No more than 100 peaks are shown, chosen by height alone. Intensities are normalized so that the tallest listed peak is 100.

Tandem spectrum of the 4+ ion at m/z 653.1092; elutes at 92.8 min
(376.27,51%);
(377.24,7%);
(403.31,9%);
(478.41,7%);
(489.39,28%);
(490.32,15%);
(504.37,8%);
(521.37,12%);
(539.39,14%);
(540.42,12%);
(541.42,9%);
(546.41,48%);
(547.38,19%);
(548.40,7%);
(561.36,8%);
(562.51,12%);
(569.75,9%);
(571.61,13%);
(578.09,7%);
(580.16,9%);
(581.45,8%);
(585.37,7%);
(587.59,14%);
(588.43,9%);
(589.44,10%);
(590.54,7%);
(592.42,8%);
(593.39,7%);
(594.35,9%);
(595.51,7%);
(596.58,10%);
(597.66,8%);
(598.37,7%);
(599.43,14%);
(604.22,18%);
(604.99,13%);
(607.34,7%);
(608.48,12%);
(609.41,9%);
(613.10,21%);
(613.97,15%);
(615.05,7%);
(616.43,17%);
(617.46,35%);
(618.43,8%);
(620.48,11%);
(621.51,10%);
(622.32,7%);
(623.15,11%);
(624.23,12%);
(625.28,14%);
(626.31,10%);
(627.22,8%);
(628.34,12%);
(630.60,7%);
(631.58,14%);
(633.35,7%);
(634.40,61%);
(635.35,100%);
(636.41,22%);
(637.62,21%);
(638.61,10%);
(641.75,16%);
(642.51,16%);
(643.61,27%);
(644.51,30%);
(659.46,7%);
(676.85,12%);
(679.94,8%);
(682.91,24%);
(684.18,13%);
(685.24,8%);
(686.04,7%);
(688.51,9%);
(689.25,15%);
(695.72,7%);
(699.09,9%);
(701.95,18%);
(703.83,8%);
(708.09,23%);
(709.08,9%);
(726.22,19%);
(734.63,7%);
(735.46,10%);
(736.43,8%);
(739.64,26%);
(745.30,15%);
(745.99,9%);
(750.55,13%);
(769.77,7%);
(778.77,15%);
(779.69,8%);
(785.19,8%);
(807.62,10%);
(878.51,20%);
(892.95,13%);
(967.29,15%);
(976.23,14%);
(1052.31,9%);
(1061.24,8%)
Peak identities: y1 376.27; y3 546.41; b4 644.51; y2 489.39; b6 878.51; y3 iso1 547.38; b16++ 976.23; y11++ 684.18; b18++ 1061.24; y13++ 785.19; y1 iso1 377.24; y4 659.46; y12++ 734.63
Possible peptides:
1. [+229.1629]-ADIDYAYTTATTTYGILGIK[+229.1629] - 0.99
Modified residues: a TMT 6/10/11-plex tag on the N-terminus and a TMT 6/10/11-plex tag on K20
Chemical formula: C114[13C]8H191N23[15N]2O37
Theoretical neutral mass: 2608.4042 Da
Mass error: +1.3 ppm
Share of listed intensity explained: 18%
Backbone bonds with an ion: 9 of 19
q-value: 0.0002
Species: Synechococcus elongatus
Observed mass: 2608.408 Da

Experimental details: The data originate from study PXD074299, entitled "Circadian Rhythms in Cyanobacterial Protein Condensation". Species of origin: Synechococcus elongatus PCC 7942 = FACHB-805. Experimental condition: strain: PCC 7942; time: dawn; extract: soluble supernatant fraction. Protease: trypsin. The spectra come from Orbitrap Fusion Lumos, and fragmentation was by CID. Expect fragment mass errors of up to 0.5 m/z.